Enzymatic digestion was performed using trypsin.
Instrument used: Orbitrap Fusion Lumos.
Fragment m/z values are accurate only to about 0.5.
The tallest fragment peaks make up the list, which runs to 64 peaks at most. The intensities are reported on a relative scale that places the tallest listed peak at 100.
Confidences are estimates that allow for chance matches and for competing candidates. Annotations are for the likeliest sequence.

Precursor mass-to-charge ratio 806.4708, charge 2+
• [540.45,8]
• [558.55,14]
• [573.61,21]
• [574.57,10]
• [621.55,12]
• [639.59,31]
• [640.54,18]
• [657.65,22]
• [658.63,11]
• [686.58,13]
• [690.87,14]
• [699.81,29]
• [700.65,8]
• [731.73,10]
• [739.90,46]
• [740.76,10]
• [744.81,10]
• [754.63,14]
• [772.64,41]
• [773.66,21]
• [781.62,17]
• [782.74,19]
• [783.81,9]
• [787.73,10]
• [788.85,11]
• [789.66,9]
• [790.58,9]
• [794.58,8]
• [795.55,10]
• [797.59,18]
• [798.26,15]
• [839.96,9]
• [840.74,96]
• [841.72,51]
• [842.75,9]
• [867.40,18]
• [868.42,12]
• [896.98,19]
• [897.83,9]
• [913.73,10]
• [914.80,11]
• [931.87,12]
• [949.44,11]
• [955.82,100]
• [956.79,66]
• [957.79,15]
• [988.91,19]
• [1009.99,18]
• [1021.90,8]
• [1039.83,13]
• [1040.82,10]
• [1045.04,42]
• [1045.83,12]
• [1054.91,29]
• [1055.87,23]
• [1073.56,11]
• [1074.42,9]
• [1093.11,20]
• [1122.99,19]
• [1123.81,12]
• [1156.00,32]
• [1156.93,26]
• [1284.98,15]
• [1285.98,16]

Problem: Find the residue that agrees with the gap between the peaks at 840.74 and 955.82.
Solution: The two peaks differ by 115.08; this matches aspartate (D), residue mass 115.03.

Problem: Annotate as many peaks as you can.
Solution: 573.61 is y5, 686.58 is y6, 840.74 is y8, 955.82 is y9, 1054.91 is y10, 1156.00 is y11, 1284.98 is y12, 699.81 is y13++, 558.55 is b5, 657.65 is b6, 772.64 is b7, 1039.83 is b10, 540.45 is b5-H2O, 639.59 is b6-H2O, 754.63 is b7-H2O, 574.57 is y5 iso1, 658.63 is b6 iso1, 773.66 is b7 iso1, 841.72 is y8 iso1, 956.79 is y9 iso1, 1040.82 is b10 iso1, 1055.87 is y10 iso1, 1156.93 is y11 iso1

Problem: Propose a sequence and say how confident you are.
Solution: TLLETVDPGILTAIR
Posterior probability: 99%

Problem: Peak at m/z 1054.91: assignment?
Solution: The peak at m/z 1054.91 is y10: the last 10 residues (VDPGILTAIR), charge 1+.

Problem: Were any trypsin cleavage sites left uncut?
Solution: It has none.

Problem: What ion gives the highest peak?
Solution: m/z 955.82 is labelled y9, which refers to the last 9 residues (DPGILTAIR), charge 1+.